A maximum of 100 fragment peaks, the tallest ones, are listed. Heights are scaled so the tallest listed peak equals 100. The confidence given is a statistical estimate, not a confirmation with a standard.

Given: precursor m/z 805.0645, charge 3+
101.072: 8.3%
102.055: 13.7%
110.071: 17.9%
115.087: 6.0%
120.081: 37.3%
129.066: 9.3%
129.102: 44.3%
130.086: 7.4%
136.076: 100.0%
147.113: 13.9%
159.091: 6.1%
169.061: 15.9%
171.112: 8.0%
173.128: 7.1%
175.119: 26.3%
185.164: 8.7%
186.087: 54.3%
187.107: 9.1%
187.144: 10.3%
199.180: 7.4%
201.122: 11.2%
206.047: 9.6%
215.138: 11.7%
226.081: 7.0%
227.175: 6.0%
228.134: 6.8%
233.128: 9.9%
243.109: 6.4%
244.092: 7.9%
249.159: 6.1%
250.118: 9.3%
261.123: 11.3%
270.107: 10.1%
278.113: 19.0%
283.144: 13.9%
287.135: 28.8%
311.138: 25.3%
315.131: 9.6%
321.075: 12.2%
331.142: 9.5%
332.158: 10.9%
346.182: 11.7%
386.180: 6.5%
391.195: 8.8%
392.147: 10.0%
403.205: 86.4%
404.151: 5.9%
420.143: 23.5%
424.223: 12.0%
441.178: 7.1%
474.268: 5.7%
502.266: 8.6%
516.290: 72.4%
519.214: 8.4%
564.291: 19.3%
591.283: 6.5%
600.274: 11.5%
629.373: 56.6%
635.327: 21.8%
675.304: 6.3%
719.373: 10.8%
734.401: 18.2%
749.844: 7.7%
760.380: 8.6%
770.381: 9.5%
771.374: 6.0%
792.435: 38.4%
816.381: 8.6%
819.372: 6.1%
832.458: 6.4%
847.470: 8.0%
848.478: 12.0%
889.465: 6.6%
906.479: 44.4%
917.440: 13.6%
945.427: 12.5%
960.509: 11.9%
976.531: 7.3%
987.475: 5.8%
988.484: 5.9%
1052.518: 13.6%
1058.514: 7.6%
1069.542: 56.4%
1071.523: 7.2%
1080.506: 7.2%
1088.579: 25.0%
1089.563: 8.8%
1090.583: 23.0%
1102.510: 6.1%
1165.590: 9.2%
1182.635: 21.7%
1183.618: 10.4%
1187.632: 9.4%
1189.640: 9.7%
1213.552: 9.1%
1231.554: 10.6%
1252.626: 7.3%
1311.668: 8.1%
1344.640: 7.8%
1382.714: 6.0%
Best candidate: GQTPYAGIENAEIYNYLIGGNR (near certain, 99%)
PTMs: none
Elemental formula: C107H161N29O35
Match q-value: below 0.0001
Protein's organism: Mus musculus
Annotation:
imm. Q: 101.072
imm. E: 102.055
AG internal: 129.066
imm. Y: 136.076
b(2)-17: 169.061
GI internal: 171.112
y(1): 175.119
b(2): 186.087
LI-28 internal: 199.180
EN-18 internal: 226.081
LI internal: 227.175
IGG internal: 228.134
PY-28 internal: 233.128
EN internal: 244.092
YN-28 internal: 250.118
PY internal: 261.123
b(3)-17: 270.107
YN internal: 278.113
b(3): 287.135
ENA internal: 315.131
PYA internal: 332.158
y(3): 346.182
y(4)-17: 386.180
IYN internal: 391.195
y(4): 403.205
YNY internal: 441.178
PYAGI internal: 502.266
y(5): 516.290
b(6)-18: 600.274
y(6): 629.373
b(7): 675.304
b(8)-18: 770.381
b(8)-17: 771.374
y(7): 792.435
y(8): 906.479
b(9): 917.440
y(9)-17: 1052.518
y(9): 1069.542
b(11): 1102.510
y(10)-17: 1165.590
y(10): 1182.635
b(12)-18: 1213.552
b(12): 1231.554
y(11): 1311.668
b(13): 1344.640
y(12): 1382.714
Apparently also in the isolation window: YFLVGAGAIGC(cam)ELLK/2 at m/z 805.93, with y(1) 147.113, b(2) 311.138, b(3) 424.223, y(6) 719.373, y(7) 832.458, y(11) 1088.579

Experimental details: The sample material stems from Mus musculus. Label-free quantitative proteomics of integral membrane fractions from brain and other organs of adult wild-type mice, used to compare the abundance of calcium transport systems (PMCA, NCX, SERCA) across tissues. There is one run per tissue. The digest was prepared with trypsin.